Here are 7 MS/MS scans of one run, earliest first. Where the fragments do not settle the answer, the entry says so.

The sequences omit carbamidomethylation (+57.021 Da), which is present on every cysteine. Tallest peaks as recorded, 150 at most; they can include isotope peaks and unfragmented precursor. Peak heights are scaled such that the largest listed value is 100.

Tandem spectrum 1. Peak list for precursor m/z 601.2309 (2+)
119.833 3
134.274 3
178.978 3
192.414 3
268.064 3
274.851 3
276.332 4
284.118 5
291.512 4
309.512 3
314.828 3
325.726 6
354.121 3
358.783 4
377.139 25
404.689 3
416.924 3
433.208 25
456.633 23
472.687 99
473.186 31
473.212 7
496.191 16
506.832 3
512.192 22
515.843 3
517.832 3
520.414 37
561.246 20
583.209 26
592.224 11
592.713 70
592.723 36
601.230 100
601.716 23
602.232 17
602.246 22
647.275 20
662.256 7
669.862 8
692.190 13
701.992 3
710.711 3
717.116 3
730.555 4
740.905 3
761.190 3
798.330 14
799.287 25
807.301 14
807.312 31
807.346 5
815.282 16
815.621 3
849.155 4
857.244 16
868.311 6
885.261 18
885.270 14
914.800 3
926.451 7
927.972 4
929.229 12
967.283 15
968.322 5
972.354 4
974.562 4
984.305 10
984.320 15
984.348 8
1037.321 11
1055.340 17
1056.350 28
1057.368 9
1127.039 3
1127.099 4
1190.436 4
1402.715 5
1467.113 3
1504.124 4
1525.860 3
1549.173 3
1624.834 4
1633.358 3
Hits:
1) CPHCSY[Phospho]VAK 85%
Mods: phosphorylation on Y6; Share of listed intensity explained: 39%; Protein match: Zinc finger and BTB domain-containing protein 10 (ZBTB10, Q96DT7); Location: 724-732; Precursor neutral mass: 1200.447 Da; Order not fixed by the main ion series: C1-P2, S5-V7
Interpreted peaks:
b3-H2O 377.139
y7++ 472.687
y7++ isotope 473.186
parent-H2O++ 592.224
parent-NH3++ 592.713
parent++ 601.230
y5 647.275
y6 807.312
b7 984.305
b8-H2O 1037.321
b8 1055.340

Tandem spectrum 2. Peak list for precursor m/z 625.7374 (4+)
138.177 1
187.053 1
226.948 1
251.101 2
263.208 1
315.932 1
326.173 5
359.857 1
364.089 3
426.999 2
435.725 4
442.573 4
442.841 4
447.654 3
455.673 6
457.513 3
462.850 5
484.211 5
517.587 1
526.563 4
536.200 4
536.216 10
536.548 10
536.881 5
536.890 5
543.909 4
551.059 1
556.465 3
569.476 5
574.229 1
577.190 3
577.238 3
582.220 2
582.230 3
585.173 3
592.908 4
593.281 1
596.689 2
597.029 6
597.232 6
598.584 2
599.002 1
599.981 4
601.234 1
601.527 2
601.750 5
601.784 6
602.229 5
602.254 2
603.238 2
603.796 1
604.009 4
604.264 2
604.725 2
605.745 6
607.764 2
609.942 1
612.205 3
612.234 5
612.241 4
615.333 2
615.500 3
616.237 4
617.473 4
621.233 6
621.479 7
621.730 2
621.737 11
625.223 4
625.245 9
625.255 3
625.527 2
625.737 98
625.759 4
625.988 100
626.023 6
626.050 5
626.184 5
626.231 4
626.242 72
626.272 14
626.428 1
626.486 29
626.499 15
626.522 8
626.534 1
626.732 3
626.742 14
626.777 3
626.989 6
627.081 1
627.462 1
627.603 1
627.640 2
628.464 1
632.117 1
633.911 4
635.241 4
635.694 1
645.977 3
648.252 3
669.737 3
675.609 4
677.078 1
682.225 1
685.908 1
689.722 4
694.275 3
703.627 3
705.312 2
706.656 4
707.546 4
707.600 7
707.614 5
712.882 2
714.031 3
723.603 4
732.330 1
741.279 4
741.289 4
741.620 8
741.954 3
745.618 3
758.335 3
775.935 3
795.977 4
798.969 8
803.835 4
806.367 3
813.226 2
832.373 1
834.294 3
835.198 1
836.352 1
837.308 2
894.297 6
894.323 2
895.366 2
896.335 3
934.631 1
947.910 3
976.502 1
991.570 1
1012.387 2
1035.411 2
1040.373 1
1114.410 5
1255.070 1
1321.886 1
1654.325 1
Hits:
1) DYTY[Phospho]RDYGHSSSRDDY[Phospho]PSR 45%
2) DY[Phospho]TYRDYGHSSSRDDY[Phospho]PSR 35%
Too few site-determining ions to place the modification firmly.
Precursor neutral mass: 2498.920 Da
Interpreted peaks (best match):
a2 251.101
b6++ 447.654
y11+++ 462.850
y13+++ 536.216
y13+++ isotope 536.548
y13+++ 2nd isotope 536.881
parent-H3PO4++++ 601.234
y4 602.229
y4 isotope 603.238
y10-H2O++ 616.237
parent-H2O++++ 621.233
parent-NH3++++ 621.479
parent-NH3++++ isotope 621.730
parent++++ 625.737
parent++++ isotope 625.988
b10++ 669.737
y16+++ 707.600
y17+++ 741.279
b18+++ 775.935
b6 894.297

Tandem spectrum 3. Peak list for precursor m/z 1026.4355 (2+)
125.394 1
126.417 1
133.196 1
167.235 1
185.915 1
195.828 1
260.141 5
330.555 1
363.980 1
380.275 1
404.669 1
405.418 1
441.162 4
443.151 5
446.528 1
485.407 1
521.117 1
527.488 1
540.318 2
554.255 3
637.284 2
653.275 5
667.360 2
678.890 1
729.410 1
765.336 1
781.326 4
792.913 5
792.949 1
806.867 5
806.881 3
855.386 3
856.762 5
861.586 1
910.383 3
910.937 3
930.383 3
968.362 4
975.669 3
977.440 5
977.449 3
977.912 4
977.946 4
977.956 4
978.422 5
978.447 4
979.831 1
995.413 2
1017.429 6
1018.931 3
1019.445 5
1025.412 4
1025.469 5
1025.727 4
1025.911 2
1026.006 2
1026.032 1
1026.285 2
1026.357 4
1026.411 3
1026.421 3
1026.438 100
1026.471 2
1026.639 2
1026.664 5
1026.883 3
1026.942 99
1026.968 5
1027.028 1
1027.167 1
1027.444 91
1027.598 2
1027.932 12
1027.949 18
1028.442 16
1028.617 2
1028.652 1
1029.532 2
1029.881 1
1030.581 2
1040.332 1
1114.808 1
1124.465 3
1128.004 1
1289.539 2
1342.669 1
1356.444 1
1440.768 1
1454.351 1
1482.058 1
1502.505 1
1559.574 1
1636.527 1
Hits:
1) MKT[Phospho]PVQYSQQQNS[Phospho]PQK 85%
Mods: phosphorylation on T3 and phosphorylation on S13; Share of listed intensity explained: 28%; Protein match: Proliferation marker protein Ki-67 (MKI67, P46013); Location: 345-360; Precursor neutral mass: 2050.856 Da; Order not fixed by the main ion series: M1-K2, P4-V5, S8-Q10, N12-K16
Interpreted peaks:
b2 260.141
b3 441.162
b5 637.284
y5 653.275
b6-H3PO4 667.360
b6 765.336
y6 781.326
b7-H2O 910.383
parent-H3PO4++ 977.449
parent-H3PO4++ isotope 977.946
parent-H3PO4++ isotope 977.956
parent-H3PO4++ 2nd isotope 978.447
parent-H2O++ 1017.429
parent++ 1026.438
y9 1124.465

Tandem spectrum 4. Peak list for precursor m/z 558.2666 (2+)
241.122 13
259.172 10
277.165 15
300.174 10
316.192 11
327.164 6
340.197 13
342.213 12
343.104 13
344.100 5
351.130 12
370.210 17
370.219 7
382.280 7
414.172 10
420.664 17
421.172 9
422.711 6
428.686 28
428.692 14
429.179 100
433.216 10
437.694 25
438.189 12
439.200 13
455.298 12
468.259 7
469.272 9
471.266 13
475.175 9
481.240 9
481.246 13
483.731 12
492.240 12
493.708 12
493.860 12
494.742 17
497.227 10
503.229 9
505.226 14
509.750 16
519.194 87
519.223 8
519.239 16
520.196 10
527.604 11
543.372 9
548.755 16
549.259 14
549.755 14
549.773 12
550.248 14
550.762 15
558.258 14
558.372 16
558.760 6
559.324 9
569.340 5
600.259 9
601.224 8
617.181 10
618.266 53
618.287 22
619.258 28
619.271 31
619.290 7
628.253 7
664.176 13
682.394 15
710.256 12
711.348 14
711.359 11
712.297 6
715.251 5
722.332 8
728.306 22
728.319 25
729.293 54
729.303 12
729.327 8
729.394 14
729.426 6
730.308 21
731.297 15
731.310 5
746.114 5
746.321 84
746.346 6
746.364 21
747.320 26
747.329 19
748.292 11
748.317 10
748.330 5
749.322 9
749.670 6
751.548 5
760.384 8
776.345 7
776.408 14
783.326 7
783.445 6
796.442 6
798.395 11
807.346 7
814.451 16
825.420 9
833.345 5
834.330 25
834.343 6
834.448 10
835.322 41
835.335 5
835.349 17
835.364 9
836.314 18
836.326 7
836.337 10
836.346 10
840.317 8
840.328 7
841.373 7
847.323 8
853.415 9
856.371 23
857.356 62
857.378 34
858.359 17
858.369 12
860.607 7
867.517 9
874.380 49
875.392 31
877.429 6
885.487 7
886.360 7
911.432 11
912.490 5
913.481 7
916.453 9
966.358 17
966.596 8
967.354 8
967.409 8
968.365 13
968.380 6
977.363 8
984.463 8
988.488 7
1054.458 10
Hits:
1) AGIQQVY[Phospho]TR 99%
Mods: phosphorylation on Y7; Share of listed intensity explained: 33%; Protein match: Cullin-1 (CUL1, Q13616); Location: 26-34; Precursor neutral mass: 1114.519 Da; Order not fixed by the main ion series: A1-I3, Y7-R9
Interpreted peaks:
a4 342.213
b4 370.210
y6-H2O++ 428.692
y6-NH3++ 429.179
y6++ 437.694
internal IQQV 469.272
b5-NH3 481.240
y3 519.194
y3 isotope 520.196
y4-H2O 600.259
y4 618.266
y4 isotope 619.271
y5-H2O 728.319
y5-NH3 729.293
y5-H2O isotope 729.327
y5 746.321
y5 isotope 747.320
y6-H2O 856.371
y6-NH3 857.356
y6-NH3 isotope 858.359
y6 874.380

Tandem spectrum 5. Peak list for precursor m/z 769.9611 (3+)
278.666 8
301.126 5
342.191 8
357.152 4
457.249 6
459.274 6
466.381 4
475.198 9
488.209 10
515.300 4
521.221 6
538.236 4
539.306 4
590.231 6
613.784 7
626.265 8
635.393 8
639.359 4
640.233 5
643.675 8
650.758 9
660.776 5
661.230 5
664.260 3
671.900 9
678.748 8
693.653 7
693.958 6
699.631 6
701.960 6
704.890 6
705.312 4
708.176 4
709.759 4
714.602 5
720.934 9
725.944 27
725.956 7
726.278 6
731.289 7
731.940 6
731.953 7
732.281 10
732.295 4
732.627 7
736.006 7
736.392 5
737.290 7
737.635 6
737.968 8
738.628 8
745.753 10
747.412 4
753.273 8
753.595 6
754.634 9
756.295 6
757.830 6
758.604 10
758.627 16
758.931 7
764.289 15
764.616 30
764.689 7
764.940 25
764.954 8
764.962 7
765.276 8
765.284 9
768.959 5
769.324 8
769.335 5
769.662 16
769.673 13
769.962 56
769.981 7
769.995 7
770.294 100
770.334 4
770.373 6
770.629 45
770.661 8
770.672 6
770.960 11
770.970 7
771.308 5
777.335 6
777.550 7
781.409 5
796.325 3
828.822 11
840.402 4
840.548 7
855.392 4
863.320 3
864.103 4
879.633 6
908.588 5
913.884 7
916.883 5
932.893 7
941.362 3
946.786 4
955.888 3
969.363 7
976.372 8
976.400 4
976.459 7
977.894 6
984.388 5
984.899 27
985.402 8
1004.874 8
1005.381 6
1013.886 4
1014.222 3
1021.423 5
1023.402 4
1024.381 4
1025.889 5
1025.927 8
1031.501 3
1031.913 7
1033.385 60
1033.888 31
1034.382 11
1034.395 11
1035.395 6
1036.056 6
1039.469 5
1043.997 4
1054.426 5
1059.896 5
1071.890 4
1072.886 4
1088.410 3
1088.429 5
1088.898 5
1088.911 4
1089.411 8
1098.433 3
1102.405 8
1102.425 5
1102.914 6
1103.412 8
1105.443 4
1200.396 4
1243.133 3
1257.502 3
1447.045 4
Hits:
1) NQGGYDRYSGGNY[Phospho]RDNYDN 45%
2) NQGGYDRYSGGNYRDNY[Phospho]DN 15%
3) NQGGY[Phospho]DRYSGGNYRDNYDN 15%
4) NQGGYDRY[Phospho]SGGNYRDNYDN 10%
Too few site-determining ions to place the modification firmly.
Protein match: RNA-binding protein 3 (RBM3, P98179); Location: 139-157; Precursor neutral mass: 2306.861 Da
Interpreted peaks (best match):
b4 357.152
b9++ 521.221
b12-H2O++ 626.265
y5 640.233
y18+++ 731.953
y18+++ isotope 732.281
parent-H3PO4+++ 737.290
parent-NH3+++ 764.289
parent+++ 769.962
parent+++ isotope 770.294
parent+++ 2nd isotope 770.629
parent+++ 3rd isotope 770.960
y6 796.325
y13-NH3++ 828.822
y15++ 976.372
y16++ 1004.874
y16++ isotope 1005.381
y17-H2O++ 1024.381
y17++ 1033.385
y17++ isotope 1033.888
y17++ 2nd isotope 1034.382
y17++ 2nd isotope 1034.395
b18++ 1088.429
y18-NH3++ 1088.898

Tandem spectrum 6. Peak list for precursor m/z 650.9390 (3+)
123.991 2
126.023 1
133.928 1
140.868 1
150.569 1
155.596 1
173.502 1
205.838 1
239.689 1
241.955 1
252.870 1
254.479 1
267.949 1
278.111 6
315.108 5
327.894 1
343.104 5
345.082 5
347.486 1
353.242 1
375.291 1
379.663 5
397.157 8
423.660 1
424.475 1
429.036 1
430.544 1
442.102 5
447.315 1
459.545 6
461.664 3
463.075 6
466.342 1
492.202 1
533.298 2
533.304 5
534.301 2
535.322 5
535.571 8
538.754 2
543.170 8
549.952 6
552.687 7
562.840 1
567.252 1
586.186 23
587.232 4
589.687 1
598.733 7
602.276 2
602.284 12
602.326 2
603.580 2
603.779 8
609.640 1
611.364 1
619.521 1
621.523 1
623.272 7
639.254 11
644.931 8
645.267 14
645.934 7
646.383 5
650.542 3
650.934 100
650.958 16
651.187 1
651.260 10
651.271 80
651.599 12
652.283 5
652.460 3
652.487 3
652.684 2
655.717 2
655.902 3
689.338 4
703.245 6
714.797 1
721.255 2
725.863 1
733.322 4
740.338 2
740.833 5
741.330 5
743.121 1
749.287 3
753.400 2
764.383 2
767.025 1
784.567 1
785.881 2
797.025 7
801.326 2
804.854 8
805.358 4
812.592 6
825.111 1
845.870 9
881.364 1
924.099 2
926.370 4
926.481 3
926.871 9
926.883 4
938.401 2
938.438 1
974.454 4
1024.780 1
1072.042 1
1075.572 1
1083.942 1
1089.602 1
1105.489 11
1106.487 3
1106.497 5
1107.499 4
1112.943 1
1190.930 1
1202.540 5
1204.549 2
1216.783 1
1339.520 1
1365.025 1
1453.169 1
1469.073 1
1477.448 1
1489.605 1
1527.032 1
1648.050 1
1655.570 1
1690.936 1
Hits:
1) VY[Phospho]ENYPTY[Phospho]DLTERK 99%
Mods: phosphorylation on Y2 and phosphorylation on Y8; Share of listed intensity explained: 33%; Protein match: Protein DEK (DEK, P35659); Location: 350-363; Precursor neutral mass: 1949.795 Da; Order not fixed by the main ion series: T7-D9, T11-K14
Interpreted peaks:
a2 315.108
b2 343.104
y4 533.304
b4 586.186
parent-H2O+++ 644.931
parent-NH3+++ 645.267
y5 646.383
parent+++ 650.934
y11++ 740.338
y12++ 804.854
y12++ isotope 805.358
y13++ 926.370
y8 1105.489
y8 isotope 1106.487
y8 isotope 1106.497
y8 2nd isotope 1107.499
y9 1202.540

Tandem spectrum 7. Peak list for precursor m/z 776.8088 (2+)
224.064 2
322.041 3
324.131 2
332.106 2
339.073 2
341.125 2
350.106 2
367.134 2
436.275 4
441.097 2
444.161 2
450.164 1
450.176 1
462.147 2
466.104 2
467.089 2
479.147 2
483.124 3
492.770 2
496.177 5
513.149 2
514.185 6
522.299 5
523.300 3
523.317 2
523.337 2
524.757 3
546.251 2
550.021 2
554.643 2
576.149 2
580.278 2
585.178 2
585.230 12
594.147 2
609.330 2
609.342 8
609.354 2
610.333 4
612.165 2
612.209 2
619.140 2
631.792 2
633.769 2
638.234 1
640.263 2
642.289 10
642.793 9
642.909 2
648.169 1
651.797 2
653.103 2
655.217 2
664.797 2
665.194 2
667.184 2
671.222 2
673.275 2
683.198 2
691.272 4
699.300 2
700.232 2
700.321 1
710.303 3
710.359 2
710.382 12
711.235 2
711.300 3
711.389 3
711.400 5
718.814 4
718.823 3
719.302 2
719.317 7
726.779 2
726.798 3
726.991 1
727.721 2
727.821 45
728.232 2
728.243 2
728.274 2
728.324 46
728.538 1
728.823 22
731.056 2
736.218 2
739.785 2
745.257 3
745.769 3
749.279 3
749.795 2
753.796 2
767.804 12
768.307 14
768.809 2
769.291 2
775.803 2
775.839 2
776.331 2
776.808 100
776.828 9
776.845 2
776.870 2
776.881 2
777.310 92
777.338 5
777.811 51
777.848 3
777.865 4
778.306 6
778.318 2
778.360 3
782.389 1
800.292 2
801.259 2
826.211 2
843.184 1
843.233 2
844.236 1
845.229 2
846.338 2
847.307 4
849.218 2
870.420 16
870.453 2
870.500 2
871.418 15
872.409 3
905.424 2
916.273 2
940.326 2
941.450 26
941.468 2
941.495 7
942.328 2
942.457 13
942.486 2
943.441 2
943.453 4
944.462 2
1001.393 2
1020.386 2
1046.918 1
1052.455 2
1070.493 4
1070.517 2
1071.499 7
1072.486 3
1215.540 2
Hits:
1) GNS[Phospho]GSEACTSSFLR 65%
2) GNSGS[Phospho]EACTSSFLR 35%
Too few site-determining ions to place the modification firmly.
Protein match: Zinc finger protein 106 (ZNF106, Q9H2Y7); Location: 1300-1313; Precursor neutral mass: 1551.603 Da
Interpreted peaks (best match):
b3-NH3 322.041
b3 339.073
b5-NH3 466.104
b5 483.124
b6-H3PO4 514.185
y4 522.299
y4 isotope 523.300
b7-H3PO4 585.230
b6-H2O 594.147
y5 609.330
b6 612.165
y12-H3PO4++ 642.289
y12-H3PO4++ isotope 642.793
b7-H2O 665.194
b7 683.198
y12++ 691.272
y13-H3PO4++ 699.300
y6 710.382
y6 isotope 711.389
parent-H3PO4++ 727.821
y13-NH3++ 739.785
b8-H3PO4 745.257
parent-H2O++ 767.804
parent-NH3++ 768.307
parent-NH3++ isotope 768.809
parent++ 776.808
b8-NH3 826.211
b8 843.233
b8 isotope 844.236
y7 870.420
y7 isotope 871.418
y8 941.450
b11-H3PO4 1020.386
y9 1070.493

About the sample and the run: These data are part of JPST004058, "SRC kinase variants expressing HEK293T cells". The biological material was derived from Homo sapiens. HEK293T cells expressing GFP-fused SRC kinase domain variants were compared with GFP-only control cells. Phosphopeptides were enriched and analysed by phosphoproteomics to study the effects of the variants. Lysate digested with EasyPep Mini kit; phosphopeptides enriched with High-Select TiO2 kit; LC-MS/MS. Recorded for this sample: strain: HEK293T; material: cell lysate; extract: TiO2 phosphopeptide enrichment. Enzyme used for proteolysis: trypsin.